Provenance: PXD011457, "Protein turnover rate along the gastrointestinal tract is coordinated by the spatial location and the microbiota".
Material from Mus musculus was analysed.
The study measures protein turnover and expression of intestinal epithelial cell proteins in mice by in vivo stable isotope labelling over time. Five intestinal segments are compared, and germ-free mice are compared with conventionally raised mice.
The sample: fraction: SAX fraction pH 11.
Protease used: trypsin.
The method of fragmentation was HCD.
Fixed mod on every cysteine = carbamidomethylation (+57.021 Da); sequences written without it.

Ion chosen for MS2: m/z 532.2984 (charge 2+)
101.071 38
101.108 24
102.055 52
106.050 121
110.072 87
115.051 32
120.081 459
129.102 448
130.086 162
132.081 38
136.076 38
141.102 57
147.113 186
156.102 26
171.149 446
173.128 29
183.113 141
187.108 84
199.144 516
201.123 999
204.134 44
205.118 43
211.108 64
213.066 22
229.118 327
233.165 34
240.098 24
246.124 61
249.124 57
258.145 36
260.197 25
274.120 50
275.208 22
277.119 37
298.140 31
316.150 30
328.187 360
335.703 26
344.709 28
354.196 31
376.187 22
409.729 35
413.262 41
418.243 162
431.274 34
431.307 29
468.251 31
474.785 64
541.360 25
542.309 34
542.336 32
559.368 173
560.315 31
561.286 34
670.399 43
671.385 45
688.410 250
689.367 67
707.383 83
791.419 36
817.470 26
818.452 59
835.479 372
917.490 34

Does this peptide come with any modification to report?
No modification to report.

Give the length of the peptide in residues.
8 residues long.

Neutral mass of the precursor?
The value is 1062.582 Da, the product of (m/z − 1.00728) and 2.

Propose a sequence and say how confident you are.
DLFEQRKK
ID confidence: almost certain

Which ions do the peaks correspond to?
101.071: immonium Q; 101.108: immonium K; 102.055: immonium E; 120.081: immonium F; 129.102: y1-H2O+; 130.086: y1-NH3+; 147.113: y1+; 201.123: a2+; 211.108: b2-H2O+; 229.118: b2+; 249.124: internal FE-CO; 275.208: y2+; 277.119: internal FE; 335.703: y5-H2O++; 344.709: y5++; 376.187: b3+; 409.729: y6-NH3++; 413.262: internal QRK; 418.243: y6++; 431.307: y3+; 474.785: y7++; 541.360: y4-H2O+; 542.309: internal EQRK; 542.336: y4-NH3+; 559.368: y4+; 670.399: y5-H2O+; 671.385: y5-NH3+; 688.410: y5+; 817.470: y6-H2O+; 818.452: y6-NH3+; 835.479: y6+; 917.490: b7+

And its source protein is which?
Epidermal growth factor receptor kinase substrate 8-like protein 2 (Eps8l2, Q99K30), residues 31 to 38.

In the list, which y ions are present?
y1, y2, y3, y4, y5, y6 and y7.

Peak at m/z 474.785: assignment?
At m/z 474.785: y7++, corresponding to the last 7 residues (LFEQRKK), charge 2+.